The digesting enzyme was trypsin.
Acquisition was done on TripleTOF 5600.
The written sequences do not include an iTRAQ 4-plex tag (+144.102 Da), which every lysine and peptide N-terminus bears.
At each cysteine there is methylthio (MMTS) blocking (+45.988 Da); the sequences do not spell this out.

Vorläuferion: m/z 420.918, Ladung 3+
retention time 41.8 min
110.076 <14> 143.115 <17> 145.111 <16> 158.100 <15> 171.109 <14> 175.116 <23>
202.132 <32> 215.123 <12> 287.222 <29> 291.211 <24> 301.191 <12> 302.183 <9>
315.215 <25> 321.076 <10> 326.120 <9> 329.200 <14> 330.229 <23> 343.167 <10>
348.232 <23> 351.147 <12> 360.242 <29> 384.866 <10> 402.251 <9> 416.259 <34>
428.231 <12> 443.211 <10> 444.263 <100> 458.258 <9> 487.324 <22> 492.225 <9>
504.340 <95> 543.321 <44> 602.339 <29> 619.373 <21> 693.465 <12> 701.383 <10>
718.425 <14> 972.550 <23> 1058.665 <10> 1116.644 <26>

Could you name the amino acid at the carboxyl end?
That is arginine (R).

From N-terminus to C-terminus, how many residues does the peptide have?
The peptide is 9 residues long.

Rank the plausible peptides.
{"GLEVVDGKR": 0.99}

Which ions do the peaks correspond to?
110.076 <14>[?] 143.115 <17>[?] 145.111 <16>[intact tag] 158.100 <15>[?] 171.109 <14>[?] 175.116 <23>[y1]
202.132 <32>[b1] 215.123 <12>[?] 287.222 <29>[a2] 291.211 <24>[?] 301.191 <12>[?] 302.183 <9>[?]
315.215 <25>[b2] 321.076 <10>[?] 326.120 <9>[?] 329.200 <14>[?] 330.229 <23>[internal GK] 343.167 <10>[?]
348.232 <23>[?] 351.147 <12>[?] 360.242 <29>[?] 384.866 <10>[?] 402.251 <9>[?] 416.259 <34>[a3]
428.231 <12>[?] 443.211 <10>[?] 444.263 <100>[b3] 458.258 <9>[?] 487.324 <22>[?] 492.225 <9>[?]
504.340 <95>[y3] 543.321 <44>[b4] 602.339 <29>[y4-NH3] 619.373 <21>[y4] 693.465 <12>[?] 701.383 <10>[?]
718.425 <14>[y5] 972.550 <23>[?] 1058.665 <10>[?] 1116.644 <26>[?]